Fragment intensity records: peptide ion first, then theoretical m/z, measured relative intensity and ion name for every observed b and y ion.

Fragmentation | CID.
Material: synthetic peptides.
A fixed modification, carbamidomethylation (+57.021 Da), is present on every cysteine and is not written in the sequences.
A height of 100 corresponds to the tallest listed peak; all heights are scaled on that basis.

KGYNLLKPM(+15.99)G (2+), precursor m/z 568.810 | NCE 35
223.0747/6 y2+
320.1275/83 y3+
349.1870/6 b3+
448.2224/33 y4+
457.7766/8 b8++
463.2299/3 b4+
531.2943/19 b9++
561.3065/31 y5+
576.3140/8 b5+
674.3906/14 y6+
689.3981/42 b6+
788.4335/14 y7+
817.4930/100 b7+
951.4968/11 y8+
1008.5182/42 y9+

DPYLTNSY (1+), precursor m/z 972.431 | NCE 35
376.1503/23 b3+
383.1561/1 y3+
484.2038/7 y4+
489.2344/32 b4+
590.2820/43 b5+
597.2878/15 y5+
704.3250/29 b6+
760.3512/9 y6+
791.3570/100 b7+
857.4039/4 y7+

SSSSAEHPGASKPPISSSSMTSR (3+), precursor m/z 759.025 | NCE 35
494.2391/2 y4+
526.7557/3 y10++
549.2151/1 b6+
563.7598/1 b12++
575.2820/100 y11++
581.2712/2 y5+
612.2862/5 b13++
639.3295/3 y12++
668.3032/8 y6+
682.8456/3 y13++
686.2740/23 b7+
717.3546/9 b15++
718.3641/3 y14++
746.8748/14 y15++
783.3268/2 b8+
795.4012/67 y16++
842.3672/16 y8+
863.9307/16 y17++
911.3854/4 b10+
928.4520/11 y18++
955.4513/4 y9+
956.9389/3 b20++
963.9705/5 y19++
998.4174/4 b11+
1007.4628/6 b21++
1050.9788/8 b22++
1052.5040/15 y10+
1126.5123/31 b12+
1149.5569/22 y11+

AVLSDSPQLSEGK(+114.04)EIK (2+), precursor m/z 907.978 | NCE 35
260.1969/1 y2+
284.1969/2 b3+
371.2289/9 b4+
389.2395/5 y3+
486.2558/7 b5+
509.2824/2 y8++
573.2878/15 b6+
621.8381/25 y10++
631.3774/5 y4+
665.3541/20 y11++
670.3406/2 b7+
688.3988/36 y5+
713.8622/3 b13++
722.8676/7 y12++
766.3835/34 y13++
778.3835/3 b14++
798.3992/7 b8+
817.4414/23 y6+
822.9256/50 y14++
834.9256/3 b15++
872.4598/8 y15++
911.4833/2 b9+
998.5153/5 b10+
1017.5575/21 y8+
1127.5579/6 b11+
1145.6161/6 y9+
1184.5793/3 b12+
1242.6688/100 y10+
1329.7009/40 y11+
1426.7173/11 b13+
1444.7278/14 y12+
1531.7599/13 y13+
1555.7599/7 b14+
1644.8439/2 y14+
1668.8439/8 b15+